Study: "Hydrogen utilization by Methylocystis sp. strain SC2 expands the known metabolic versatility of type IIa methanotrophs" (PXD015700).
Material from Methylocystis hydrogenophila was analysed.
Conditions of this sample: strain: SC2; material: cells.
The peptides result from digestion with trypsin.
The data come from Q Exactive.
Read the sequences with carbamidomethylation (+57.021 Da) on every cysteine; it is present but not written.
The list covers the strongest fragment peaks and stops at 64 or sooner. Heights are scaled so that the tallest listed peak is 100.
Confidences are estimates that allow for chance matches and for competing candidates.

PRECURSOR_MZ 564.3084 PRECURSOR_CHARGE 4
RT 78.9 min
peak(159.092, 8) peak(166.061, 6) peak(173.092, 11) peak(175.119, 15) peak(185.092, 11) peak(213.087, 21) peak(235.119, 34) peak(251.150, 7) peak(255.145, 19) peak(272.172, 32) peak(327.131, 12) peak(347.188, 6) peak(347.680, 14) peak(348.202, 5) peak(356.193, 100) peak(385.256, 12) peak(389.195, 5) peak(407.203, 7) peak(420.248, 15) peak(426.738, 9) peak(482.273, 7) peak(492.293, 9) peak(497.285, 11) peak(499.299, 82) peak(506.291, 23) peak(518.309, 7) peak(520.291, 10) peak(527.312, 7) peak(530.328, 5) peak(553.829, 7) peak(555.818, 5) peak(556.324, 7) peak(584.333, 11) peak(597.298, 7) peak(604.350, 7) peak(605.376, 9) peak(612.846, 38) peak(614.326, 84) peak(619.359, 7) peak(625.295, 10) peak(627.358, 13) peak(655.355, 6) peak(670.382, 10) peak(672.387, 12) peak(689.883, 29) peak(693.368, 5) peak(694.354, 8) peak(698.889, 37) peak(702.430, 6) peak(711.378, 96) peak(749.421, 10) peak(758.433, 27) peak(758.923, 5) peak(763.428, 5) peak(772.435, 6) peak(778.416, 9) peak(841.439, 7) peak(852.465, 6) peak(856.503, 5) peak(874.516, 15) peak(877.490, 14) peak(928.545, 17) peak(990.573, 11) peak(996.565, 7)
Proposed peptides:
1) ATPHIVALAHITGGGFPDNLPR [secure]
Modified residues: none
Elemental formula: C102H160N30O28
Calculated mass: 2253.2018 Da
Mass error: +1.2 ppm
Explained intensity: 74%
Protein match: Phosphoribosylformylglycinamidine cyclo-ligase (purM, A0ABX6ERD2)
Position in protein: 292-313
Measured neutral mass: 2253.204 Da
Order not fixed by the main ion series: A1-T2, P3-H4, A7-A9, I11-G14
Ion assignments: 173.092 (b(2)), 175.119 (y(1)), 185.092 (internal PD-CO), 213.087 (internal PD), 235.119 (internal PH), 251.150 (internal HI), 255.145 (y(2)-NH3), 272.172 (y(2)), 327.131 (internal PDN), 347.188 (y(6)-H2O^2+), 347.680 (y(6)-NH3^2+), 348.202 (internal PHI), 356.193 (y(6)^2+), 385.256 (y(3)), 389.195 (b(4)-H2O), 407.203 (b(4)), 482.273 (y(4)-NH3), 492.293 (a(5)), 497.285 (b(10)-H2O^2+), 499.299 (y(4)), 506.291 (b(10)^2+), 518.309 (internal PHIVA), 520.291 (b(5)), 553.829 (b(11)-H2O^2+), 597.298 (y(5)-NH3), 604.350 (b(12)-H2O^2+), 614.326 (y(5)), 619.359 (b(6)), 670.382 (b(14)^2+), 672.387 (b(7)-H2O), 689.883 (b(15)-H2O^2+), 693.368 (y(6)-H2O), 694.354 (y(6)-NH3), 698.889 (b(15)^2+), 711.378 (y(6)), 856.503 (b(9)-H2O), 874.516 (b(9))